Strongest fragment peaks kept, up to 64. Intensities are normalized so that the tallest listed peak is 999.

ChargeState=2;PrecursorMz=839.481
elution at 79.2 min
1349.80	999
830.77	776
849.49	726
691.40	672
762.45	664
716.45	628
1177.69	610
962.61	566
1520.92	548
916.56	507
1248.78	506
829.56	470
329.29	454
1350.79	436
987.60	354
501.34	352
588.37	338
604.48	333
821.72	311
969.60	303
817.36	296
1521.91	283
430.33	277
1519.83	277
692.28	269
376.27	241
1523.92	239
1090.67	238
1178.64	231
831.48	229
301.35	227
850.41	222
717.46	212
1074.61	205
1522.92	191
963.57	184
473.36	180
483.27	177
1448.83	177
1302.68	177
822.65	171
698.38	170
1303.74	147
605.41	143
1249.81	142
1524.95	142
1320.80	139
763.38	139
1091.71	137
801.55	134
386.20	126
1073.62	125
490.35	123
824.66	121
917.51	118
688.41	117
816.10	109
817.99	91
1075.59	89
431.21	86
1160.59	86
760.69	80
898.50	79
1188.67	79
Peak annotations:
ion	m/z
y1 +K(+229.16)	376.27
y2 +N	490.35
y3 +N	604.48
y4 +S	691.40
y5 +A	762.45
y6 +S	849.49
y7 +L	962.61
y8 +Q	1090.67
y9 +S	1177.69
y10 +A	1248.78
y11 +T	1349.80
b1 +(+229.16)-V	329.29
b2 +T	430.33
b3 +A	501.34
b4 +S	588.37
b5 +Q	716.45
b6 +L	829.56
b7 +S	916.56
b8 +A	987.60
b9 +S	1074.61
b10 +N	1188.67
b11 +N	1302.68
y8-NH3	1073.62
b3-H2O	483.27
b5-H2O	698.38
b7-H2O	898.50
b8-H2O	969.60
a1	301.35
a5	688.41
a6	801.55
a3 or y2-NH3	473.36
y9-NH3 or a10	1160.59
precursor-H2O^2+	830.77
b2 iso1	431.21
y3 iso1	605.41
y4 iso1	692.28
b5 iso1	717.46
y5 iso1	763.38
y6 iso1	850.41
b7 iso1	917.51
y7 iso1	963.57
b9 iso1	1075.59
y8 iso1	1091.71
y9 iso1	1178.64
y10 iso1	1249.81
b11 iso1	1303.74
y11 iso1	1350.79
Top candidate: (+229.16)-VTASQLSASNNK(+229.16) - firm, 99%
PTMs: a TMT 6/10/11-plex tag on the N-terminus and a TMT 6/10/11-plex tag on K12
Molecular formula: C65[13C]8H126N18[15N]2O24
Calculated monoisotopic mass: 1676.9463 Da
Explained intensity: 80%
Bonds covered: 11 of 11
Source protein: Serine/threonine-protein kinase MRCK alpha (CDC42BPA, Q5VT25)
Stretches of unproven order: none

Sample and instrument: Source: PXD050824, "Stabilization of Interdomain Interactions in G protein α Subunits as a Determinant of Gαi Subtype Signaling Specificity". Sample from Homo sapiens. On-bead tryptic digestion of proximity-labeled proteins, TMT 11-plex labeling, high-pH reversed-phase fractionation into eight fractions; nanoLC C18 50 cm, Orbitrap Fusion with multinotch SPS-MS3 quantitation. Peptides were generated by digestion with trypsin. Spectra were acquired by CID fragmentation; the instrument was Orbitrap Fusion. Fragment masses are of low resolution, good to about 0.5 m/z.